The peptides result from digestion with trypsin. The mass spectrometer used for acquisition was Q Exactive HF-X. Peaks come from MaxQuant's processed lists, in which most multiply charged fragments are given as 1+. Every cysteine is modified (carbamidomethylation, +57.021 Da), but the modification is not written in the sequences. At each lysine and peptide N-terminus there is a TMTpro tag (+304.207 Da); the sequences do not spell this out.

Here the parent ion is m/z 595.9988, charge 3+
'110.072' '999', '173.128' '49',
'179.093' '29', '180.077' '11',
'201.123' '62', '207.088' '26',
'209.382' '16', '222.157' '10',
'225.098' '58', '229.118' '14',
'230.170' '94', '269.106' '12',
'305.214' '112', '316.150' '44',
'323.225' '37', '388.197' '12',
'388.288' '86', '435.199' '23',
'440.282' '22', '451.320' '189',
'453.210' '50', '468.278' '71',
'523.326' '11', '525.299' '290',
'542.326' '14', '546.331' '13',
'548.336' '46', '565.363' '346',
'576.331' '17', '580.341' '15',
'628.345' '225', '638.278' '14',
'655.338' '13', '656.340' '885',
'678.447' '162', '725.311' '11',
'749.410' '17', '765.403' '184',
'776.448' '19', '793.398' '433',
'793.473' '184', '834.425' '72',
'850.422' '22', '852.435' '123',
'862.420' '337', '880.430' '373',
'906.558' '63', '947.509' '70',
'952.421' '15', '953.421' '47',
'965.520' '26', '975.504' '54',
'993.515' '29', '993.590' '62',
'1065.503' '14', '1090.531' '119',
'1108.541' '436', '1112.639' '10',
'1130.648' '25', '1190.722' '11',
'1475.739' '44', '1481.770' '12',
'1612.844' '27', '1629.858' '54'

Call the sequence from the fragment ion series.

The neutral mass of the precursor (m/z 595.9988, 3+) is 1784.975 Da.

Beginning at water plus a proton (19.018), read the y ions from the C-terminus:
y1 451.320: +432.302 = K(+304.21)
y2 565.363: +114.043 = N
y3 678.447: +113.084 = L/I
y4 793.473: +115.026 = D
y5 906.558: +113.085 = L/I
y6 993.590: +87.032 = S
y7 1130.648: +137.058 = H
Whole peptide (MH+) minus the last y ion: 655.33 = an unassigned stretch

We read the b series from the N-terminus, starting from a proton (1.007):
b1 468.278: +467.271 = Y with the terminal +304.21
b2 525.299: +57.021 = G
b3 656.340: +131.041 = M
b4 793.398: +137.058 = H
b5 880.430: +87.032 = S
b6 993.515: +113.085 = L/I
b7 1108.541: +115.026 = D
MH+ minus water minus the last b ion: 659.43 = an unassigned stretch

The matched peptide is YGMHSLDINK, calculated mass 1784.974 Da. The masses do not tell L from I, so that choice is not read from the ladders.

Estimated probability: 0.99
Annotation: 451.32 = y1, 565.36 = y2, 678.45 = y3, 793.47 = y4, 906.56 = y5, 993.59 = y6, 1130.65 = y7, 468.28 = b1, 525.30 = b2, 656.34 = b3, 793.40 = b4, 880.43 = b5, 993.52 = b6, 1108.54 = b7, 548.34 = y2-NH3, 776.45 = y4-NH3, 1112.64 = y7-H2O, 388.20 = b4-H2O++, 862.42 = b5-H2O, 975.50 = b6-H2O, 1090.53 = b7-H2O, 440.28 = a1, 628.35 = a3, 765.40 = a4, 852.44 = a5, 965.52 = a6, 173.13 = SL-CO internal, 201.12 = SL internal, 207.09 = HS-H2O internal, 225.10 = HS internal, 229.12 = LD internal, 269.11 = MH internal, 316.15 = SLD internal, 453.21 = HSLD internal, 110.07 = immonium H, 305.21 = whole tag